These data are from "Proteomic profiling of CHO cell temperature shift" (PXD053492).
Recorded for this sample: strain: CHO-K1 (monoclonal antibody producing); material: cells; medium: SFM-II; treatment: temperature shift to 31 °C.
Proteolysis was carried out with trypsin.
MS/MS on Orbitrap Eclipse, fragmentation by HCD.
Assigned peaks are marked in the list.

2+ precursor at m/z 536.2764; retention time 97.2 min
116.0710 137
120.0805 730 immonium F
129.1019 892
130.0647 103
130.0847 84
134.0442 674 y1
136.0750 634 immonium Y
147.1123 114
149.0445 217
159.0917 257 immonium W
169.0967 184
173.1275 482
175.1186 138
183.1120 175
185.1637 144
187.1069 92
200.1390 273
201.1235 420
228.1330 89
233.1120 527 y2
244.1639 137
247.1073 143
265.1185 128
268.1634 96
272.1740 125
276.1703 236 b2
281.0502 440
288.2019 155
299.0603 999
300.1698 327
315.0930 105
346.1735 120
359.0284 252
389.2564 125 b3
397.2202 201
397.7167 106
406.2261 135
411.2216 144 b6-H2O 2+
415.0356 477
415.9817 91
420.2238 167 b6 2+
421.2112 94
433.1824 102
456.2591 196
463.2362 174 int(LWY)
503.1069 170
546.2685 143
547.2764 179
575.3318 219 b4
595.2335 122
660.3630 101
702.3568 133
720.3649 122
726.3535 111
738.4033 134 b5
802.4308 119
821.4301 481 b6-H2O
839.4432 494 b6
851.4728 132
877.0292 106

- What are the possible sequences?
  FKLWYTVD [almost certain, 99%]

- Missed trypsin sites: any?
  The count is 1, after K2.

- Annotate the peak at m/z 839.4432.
  What appears at m/z 839.4432 is b6, namely the first 6 residues (FKLWYT), charge 1+.

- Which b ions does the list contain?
  b2, b3, b4, b5 and b6.

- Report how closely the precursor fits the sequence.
  Expected m/z 536.2791; deviation -5.1 ppm.